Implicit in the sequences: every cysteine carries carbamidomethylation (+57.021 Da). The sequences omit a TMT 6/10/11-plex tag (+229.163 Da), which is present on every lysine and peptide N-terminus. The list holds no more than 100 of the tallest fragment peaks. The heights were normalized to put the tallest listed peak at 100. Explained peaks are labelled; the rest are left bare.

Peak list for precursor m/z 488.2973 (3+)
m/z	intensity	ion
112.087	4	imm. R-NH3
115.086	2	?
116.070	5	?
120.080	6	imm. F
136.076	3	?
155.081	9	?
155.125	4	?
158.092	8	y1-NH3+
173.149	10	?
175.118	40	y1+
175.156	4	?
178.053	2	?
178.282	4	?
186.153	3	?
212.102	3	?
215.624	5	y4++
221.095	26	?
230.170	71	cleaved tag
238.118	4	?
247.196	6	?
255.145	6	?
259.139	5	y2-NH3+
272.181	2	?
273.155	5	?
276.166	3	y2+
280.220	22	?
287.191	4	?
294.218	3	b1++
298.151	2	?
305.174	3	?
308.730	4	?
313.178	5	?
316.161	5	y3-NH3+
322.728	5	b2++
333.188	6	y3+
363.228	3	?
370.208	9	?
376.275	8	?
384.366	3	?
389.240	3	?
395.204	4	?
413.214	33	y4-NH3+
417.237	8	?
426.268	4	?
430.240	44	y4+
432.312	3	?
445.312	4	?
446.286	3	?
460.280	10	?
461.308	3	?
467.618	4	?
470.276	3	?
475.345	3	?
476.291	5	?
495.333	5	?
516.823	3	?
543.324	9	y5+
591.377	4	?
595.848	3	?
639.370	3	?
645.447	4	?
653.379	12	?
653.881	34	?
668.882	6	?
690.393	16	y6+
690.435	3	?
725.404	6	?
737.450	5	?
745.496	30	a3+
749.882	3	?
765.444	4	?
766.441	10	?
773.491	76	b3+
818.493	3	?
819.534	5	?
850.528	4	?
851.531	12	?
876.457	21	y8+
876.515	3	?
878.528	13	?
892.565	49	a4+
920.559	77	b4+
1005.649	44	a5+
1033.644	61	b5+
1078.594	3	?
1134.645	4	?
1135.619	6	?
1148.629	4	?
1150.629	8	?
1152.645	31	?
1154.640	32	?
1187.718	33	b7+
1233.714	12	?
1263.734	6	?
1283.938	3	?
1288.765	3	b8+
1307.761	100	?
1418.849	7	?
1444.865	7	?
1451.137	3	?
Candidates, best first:
1) KGEFLPGTR (prob. 99%)
Mods: only the fixed ones
Theoretical neutral mass: 1461.8709 Da
Precursor mass error: -0.6 ppm
Intensity explained: 53%
Bonds covered: 8 of 8
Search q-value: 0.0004
Protein's organism: Mus musculus
Observed mass: 1461.870 Da
Stretches of unproven order: none

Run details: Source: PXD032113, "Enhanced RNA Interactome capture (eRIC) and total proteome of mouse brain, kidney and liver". Sample: Mus musculus. Organ cryosections UV-crosslinked (254 nm) or not, lysed, poly(A) RNPs captured on LNA2.T beads and RNase-eluted; SP3 digestion, TMT10plex labelling, high-pH fractionation; nano-LC C18 on Orbitrap Fusion Lumos, positive DDA. Conditions of this sample: strain: C57BL/6J; genotype: wild type. Digestion of the proteins employed trypsin. The mass spectrometer used for acquisition was Orbitrap Fusion Lumos.